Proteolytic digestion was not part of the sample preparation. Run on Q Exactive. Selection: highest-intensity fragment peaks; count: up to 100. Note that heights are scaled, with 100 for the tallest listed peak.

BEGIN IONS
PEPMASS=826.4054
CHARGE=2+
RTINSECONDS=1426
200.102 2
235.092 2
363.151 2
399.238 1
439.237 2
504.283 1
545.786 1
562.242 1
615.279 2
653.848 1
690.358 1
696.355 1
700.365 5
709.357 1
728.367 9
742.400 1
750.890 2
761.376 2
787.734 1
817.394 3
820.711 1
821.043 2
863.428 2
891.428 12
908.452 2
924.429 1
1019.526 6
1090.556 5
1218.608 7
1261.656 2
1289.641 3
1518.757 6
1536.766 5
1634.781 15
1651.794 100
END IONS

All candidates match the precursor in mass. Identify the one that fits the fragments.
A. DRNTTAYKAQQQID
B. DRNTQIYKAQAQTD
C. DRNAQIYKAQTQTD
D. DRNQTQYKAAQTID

The answer is B. Count of matched b and y ions: 2 for A, 16 for B, 6 for C and 3 for D.

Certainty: 0.99
Annotated peaks:
1651.794: parent
891.428: b7
728.367: b6
1218.608: b10
1019.526: b8
1518.757: b13
700.365: b12-18^2
1536.766: y13
1090.556: b9
1289.641: b11
817.394: parent-18^2
863.428: a7
615.279: b5
1261.656: a11
761.376: y7
363.151: y3
750.890: b13-18^2
235.092: y2
924.429: y8
709.357: b12^2
545.786: b9^2
562.242: y5